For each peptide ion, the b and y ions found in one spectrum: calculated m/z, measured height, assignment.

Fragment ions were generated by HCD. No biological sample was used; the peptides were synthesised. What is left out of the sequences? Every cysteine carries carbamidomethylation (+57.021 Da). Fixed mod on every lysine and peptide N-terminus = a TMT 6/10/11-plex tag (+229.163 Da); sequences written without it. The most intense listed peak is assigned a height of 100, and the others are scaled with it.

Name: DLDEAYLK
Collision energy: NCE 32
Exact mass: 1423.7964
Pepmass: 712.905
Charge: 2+
peak      m/z       Relative  label
=======================================
1         345.197   60        b1
2         376.276   69        y1
3         458.281   22        b2
4         489.360   39        y2
5         573.308   100       b3
6         652.423   35        y3
7         702.351   49        b4
8         723.460   36        y4
9         773.388   49        b5
10        852.503   61        y5
11        936.451   58        b6
12        967.530   29        y6
13        1049.535  35        b7
14        1080.614  26        y7

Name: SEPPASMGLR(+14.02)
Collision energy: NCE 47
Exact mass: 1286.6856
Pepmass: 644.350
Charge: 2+
peak      m/z       Relative  label
=======================================
1         189.135   100       y1
2         302.219   3         y2
3         317.202   58        b1
4         446.245   67        b2
5         490.281   4         y4
6         543.298   30        b3
7         577.313   5         y5
8         640.350   3         b4
9         648.350   8         y6
10        711.387   12        b5
11        745.403   9         y7
12        798.419   11        b6
13        842.455   26        y8
14        929.460   3         b7
15        986.481   2         b8

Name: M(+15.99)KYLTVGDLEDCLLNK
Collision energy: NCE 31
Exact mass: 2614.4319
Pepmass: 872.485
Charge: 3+
peak      m/z       Relative  label
=======================================
1         302.205   5         y3²⁺
2         367.735   3         b2²⁺
3         376.276   48        y1
4         377.206   3         b1
5         438.762   2         y5²⁺
6         449.267   7         b3²⁺
7         490.319   100       y2
8         505.809   20        b4²⁺
9         556.333   30        b5²⁺
10        603.403   91        y3
11        605.867   30        b6²⁺
12        617.339   2         y8²⁺
13        634.378   11        b7²⁺
14        691.891   82        b8²⁺
15        716.487   33        y4
16        748.433   29        b9²⁺
17        812.955   42        b10²⁺
18        870.468   46        b11²⁺
19        876.517   49        y5
20        897.527   2         b3
21        950.483   40        b12²⁺
22        991.544   54        y6
23        1007.026  33        b13²⁺
24        1010.611  5         b4
25        1063.568  20        b14²⁺
26        1111.659  8         b5
27        1120.587  48        y7
28        1233.671  34        y8
29        1267.748  3         b7
30        1348.698  8         y9
31        1382.775  5         b8
32        1405.719  25        y10
33        1495.859  3         b9
34        1504.788  8         y11
35        1605.836  7         y12
36        1624.902  2         b10

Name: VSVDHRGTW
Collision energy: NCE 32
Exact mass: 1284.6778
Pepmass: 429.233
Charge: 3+
peak      m/z       Relative  label
=======================================
1         205.097   27        y1
2         306.145   4         y2
3         328.667   22        y5²⁺
4         329.239   29        b1
5         384.216   4         b5²⁺
6         386.180   8         y6²⁺
7         416.271   88        b2
8         462.267   11        b6²⁺
9         490.777   8         b7²⁺
10        515.339   21        b3
11        519.267   26        y4
12        541.301   28        b8²⁺
13        630.366   100       b4
14        656.326   55        y5
15        767.425   3         b5
16        771.353   29        y6
17        870.422   2         y7
18        923.526   2         b6
19        957.454   6         y8

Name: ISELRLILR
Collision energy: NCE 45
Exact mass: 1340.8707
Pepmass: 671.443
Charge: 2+
peak      m/z       Relative  label
=======================================
1         175.119   100       y1
2         288.203   11        y2
3         343.254   38        b1
4         392.282   6         y6²⁺
5         401.287   9         y3
6         414.761   34        b5²⁺
7         430.286   22        b2
8         471.303   5         b6²⁺
9         514.371   20        y4
10        527.845   3         b7²⁺
11        559.329   66        b3
12        584.387   7         b8²⁺
13        672.413   27        b4
14        828.514   9         b5
15        941.598   3         b6
16        999.631   4         y8
17        1054.682  3         b7

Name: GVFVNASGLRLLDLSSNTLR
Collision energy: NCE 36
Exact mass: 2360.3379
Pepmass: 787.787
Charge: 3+
peak      m/z       Relative  label
=======================================
1         175.119   58        y1
2         287.192   10        b1
3         288.203   7         y2
4         386.260   18        b2
5         389.251   4         y3
6         533.328   14        b3
7         590.326   6         y5
8         615.861   16        b10²⁺
9         632.397   14        b4
10        677.358   14        y6
11        728.945   9         b12²⁺
12        746.440   25        b5
13        786.459   100       b13²⁺
14        790.442   76        y7
15        808.460   6         y15²⁺
16        817.477   13        b6
17        843.001   13        b14²⁺
18        865.481   7         y16²⁺
19        886.517   18        b15²⁺
20        904.509   10        b7
21        905.469   24        y8
22        915.016   9         y17²⁺
23        930.033   14        b16²⁺
24        961.530   17        b8
25        987.055   19        b17²⁺
26        988.550   20        y18²⁺
27        1018.553  22        y9
28        1037.578  21        b18²⁺
29        1038.084  31        y19²⁺
30        1074.615  10        b9
31        1094.120  24        b19²⁺
32        1131.637  21        y10

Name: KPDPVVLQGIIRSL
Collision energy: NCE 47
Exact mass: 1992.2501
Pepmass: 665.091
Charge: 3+
peak      m/z       Relative  label
=======================================
1         132.102   1         y1
2         219.134   1         y2
3         294.218   12        b1²⁺
4         342.744   2         b2²⁺
5         375.235   4         y3
6         400.258   100       b3²⁺
7         448.784   8         b4²⁺
8         488.319   3         y4
9         498.318   12        b5²⁺
10        547.852   7         b6²⁺
11        587.428   9         b1
12        601.403   1         y5
13        604.394   2         b7²⁺
14        658.425   5         y6
15        786.483   5         y7
16        799.508   4         b3
17        899.567   4         y8
18        995.629   1         b5
19        998.636   3         y9
20        1194.757  10        y11